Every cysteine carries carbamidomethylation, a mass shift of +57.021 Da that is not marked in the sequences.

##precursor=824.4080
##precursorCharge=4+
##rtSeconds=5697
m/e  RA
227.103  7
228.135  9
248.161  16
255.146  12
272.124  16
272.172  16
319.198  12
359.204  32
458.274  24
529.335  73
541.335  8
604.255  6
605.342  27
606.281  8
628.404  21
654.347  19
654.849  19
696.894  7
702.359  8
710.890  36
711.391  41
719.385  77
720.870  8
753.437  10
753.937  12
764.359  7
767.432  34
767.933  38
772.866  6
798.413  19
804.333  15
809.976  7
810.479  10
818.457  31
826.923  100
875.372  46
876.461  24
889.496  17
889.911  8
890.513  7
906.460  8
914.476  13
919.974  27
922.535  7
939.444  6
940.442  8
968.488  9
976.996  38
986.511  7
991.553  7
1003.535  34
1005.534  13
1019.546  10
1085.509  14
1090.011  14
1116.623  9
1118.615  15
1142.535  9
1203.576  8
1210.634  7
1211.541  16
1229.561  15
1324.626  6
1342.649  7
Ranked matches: unassigned
Precursor neutral mass: 3293.603 Da

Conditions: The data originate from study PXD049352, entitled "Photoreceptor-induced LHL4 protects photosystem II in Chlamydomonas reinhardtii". Organism(s): Chlamydomonas reinhardtii. For digestion, trypsin was used. What were the spectra measured on? Orbitrap Exploris 480.